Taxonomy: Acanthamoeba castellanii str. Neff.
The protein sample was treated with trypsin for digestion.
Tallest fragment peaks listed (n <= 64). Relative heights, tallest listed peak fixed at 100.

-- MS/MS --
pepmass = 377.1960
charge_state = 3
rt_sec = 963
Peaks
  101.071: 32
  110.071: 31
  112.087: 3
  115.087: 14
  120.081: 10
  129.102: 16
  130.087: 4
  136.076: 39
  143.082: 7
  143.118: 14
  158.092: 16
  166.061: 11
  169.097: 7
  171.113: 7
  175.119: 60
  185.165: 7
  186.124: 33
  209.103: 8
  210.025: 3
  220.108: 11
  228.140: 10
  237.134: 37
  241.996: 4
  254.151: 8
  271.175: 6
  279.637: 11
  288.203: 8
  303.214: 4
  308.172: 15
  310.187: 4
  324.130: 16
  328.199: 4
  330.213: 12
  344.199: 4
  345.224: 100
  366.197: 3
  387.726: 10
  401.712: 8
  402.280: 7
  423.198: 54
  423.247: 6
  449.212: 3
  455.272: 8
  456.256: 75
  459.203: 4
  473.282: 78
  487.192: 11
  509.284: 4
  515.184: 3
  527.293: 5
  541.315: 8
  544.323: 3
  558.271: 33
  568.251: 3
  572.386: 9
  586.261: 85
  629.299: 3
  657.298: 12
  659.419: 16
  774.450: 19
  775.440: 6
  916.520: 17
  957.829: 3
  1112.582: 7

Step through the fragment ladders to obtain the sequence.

The precursor, m/z 377.1960 with charge state 3+, has neutral mass 1128.566 Da.

Beginning at water plus a proton (19.018), read the y ions from the C-terminus:
y1 175.119: +156.101 = R
y2 288.203: +113.084 = L/I
y3 345.224: +57.021 = G
y4 473.282: +128.058 = Q
y5 544.323: +71.041 = A
Between the last y ion and the whole peptide (MH+): 585.25 = a gap that this step does not resolve

b series | from N-terminus | start H+ (1.007):
b2 237.134: +236.127 = maybe H + V; order not shown
b3 308.172: +71.038 = A
b4 423.198: +115.026 = D
b5 586.261: +163.063 = Y
b6 657.298: +71.037 = A

Putting the steps together: <236.127>ADYAQGLR. This is not a full sequence. L is written for L/I.

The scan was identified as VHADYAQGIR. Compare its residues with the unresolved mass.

236.127 = VH (calculated 236.127)
The whole peptide comes to 1128.568 Da, against 1128.566 measured.

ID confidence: 0.99
Fragment matches:
mz,ion
101.071,immonium Q
110.071,immonium H
112.087,immonium R-NH3
136.076,immonium Y
143.118,int(GI-CO)
158.092,y1-NH3
171.113,int(GI)
175.119,y1
209.103,int(HA)
237.134,b2
271.175,y2-NH3
288.203,y2
308.172,b3
324.130,int(HAD)
328.199,y3-NH3
345.224,y3
423.198,b4
455.272,y4-H2O
456.256,y4-NH3
473.282,y4
487.192,int(HADY)
527.293,y5-NH3
544.323,y5
568.251,b5-H2O
586.261,b5
629.299,a6
657.298,b6